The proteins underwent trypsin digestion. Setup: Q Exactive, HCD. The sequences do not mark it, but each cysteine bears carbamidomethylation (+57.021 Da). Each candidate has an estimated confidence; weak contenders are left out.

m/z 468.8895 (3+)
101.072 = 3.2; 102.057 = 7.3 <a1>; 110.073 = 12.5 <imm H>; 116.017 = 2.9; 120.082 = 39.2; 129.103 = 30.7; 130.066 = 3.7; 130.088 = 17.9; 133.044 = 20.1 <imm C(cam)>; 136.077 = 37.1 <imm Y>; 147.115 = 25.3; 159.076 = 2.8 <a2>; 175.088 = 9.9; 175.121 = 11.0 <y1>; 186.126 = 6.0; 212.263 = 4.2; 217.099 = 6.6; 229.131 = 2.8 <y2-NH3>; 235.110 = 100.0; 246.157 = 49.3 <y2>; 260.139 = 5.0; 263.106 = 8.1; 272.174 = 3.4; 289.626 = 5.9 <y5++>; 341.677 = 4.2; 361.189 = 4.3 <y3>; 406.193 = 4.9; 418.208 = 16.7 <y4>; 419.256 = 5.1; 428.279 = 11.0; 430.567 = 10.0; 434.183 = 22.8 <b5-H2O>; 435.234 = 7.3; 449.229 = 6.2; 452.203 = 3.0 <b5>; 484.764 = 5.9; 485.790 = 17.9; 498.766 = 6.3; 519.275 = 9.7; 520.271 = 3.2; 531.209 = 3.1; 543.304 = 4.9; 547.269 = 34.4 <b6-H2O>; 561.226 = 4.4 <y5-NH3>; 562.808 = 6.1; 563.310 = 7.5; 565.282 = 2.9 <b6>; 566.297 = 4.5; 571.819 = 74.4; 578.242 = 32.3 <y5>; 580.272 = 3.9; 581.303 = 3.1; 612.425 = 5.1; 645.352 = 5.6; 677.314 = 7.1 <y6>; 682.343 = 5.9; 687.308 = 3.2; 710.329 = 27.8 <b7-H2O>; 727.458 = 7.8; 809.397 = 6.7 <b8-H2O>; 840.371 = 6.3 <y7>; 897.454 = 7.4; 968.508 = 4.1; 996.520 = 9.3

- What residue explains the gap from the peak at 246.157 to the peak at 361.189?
  gap=115.032; residue=aspartate (D); residue mass=115.027

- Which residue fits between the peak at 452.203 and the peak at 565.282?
  A residue mass of 113.084, that of leucine or isoleucine (L/I), matches the observed gap of 113.079.

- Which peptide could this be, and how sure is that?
  EGGAHIYVCGDAR, very high, 99%

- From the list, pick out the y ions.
  y1, y2, y3, y4, y5, y6 and y7.